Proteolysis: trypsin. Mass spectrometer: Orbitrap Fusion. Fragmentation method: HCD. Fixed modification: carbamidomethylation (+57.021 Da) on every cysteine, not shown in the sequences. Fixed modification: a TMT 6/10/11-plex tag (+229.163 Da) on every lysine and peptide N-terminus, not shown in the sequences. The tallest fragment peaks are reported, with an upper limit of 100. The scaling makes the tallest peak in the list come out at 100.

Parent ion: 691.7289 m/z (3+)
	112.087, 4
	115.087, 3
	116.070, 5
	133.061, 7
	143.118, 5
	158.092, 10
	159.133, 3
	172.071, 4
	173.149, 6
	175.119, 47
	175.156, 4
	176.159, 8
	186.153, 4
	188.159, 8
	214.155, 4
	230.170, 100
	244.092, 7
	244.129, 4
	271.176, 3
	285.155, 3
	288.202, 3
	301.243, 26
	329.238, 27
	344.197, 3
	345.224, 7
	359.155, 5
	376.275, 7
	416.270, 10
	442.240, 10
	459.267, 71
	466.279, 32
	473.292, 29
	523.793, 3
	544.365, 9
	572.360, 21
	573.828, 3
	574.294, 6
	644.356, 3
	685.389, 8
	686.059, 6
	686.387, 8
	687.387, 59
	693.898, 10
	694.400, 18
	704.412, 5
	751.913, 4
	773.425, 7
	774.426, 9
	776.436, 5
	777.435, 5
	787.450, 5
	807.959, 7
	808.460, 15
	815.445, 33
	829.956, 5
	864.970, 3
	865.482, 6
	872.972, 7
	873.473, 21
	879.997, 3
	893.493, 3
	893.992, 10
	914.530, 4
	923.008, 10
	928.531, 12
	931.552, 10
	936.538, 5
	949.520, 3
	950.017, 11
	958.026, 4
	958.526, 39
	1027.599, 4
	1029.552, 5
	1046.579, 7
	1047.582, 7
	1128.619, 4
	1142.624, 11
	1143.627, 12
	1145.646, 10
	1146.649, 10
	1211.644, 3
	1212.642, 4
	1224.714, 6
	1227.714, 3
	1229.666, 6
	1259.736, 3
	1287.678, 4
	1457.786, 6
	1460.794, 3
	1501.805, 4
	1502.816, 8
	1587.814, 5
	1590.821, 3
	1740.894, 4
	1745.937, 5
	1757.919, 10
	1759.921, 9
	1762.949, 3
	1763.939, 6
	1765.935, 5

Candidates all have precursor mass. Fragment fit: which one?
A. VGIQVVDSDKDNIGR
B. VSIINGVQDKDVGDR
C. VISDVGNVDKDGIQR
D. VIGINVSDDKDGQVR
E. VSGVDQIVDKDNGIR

E. b and y ions that find a matching peak: 15 for A, 5 for B, 8 for C, 13 for D and 24 for E.

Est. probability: 99%
Labelled peaks:
m/z 230.17: cleaved tag
m/z 459.27: y4
m/z 687.39: b5
m/z 175.12: y1
m/z 815.45: b6
m/z 466.28: y6(2+)
m/z 473.29: b3
m/z 329.24: b1
m/z 301.24: a1
m/z 572.36: b4
m/z 1143.63: b9 13C
m/z 928.53: b7
m/z 1142.62: b9
m/z 931.55: y6
m/z 442.24: y4-NH3
m/z 1146.65: y8 13C
m/z 416.27: b2
m/z 1145.65: y8
m/z 693.90: y10(2+)
m/z 158.09: y1-NH3
m/z 544.37: a4
m/z 686.39: prec-NH3(3+) 13C
m/z 685.39: y10-NH3(2+)
m/z 1502.82: y11 13C
m/z 1047.58: y7 13C
m/z 345.22: y3
m/z 872.97: y14(2+)
m/z 1046.58: y7
m/z 807.96: b11(2+)
m/z 244.09: internal-DQ
m/z 574.29: y5
m/z 686.06: prec-NH3(3+)
m/z 787.45: a6
m/z 359.16: internal-SGVD
m/z 1029.55: y7-NH3
m/z 1128.62: y8-NH3
m/z 1501.81: y11
m/z 112.09: imm. R-NH3
m/z 244.13: internal-SGV
m/z 172.07: internal-NG
m/z 914.53: y6-NH3
m/z 1027.60: b8
m/z 893.49: b13(2+)
m/z 523.79: y7(2+)
m/z 271.18: y2-NH3
m/z 288.20: y2
m/z 644.36: internal-KDNG
m/z 285.16: internal-NGI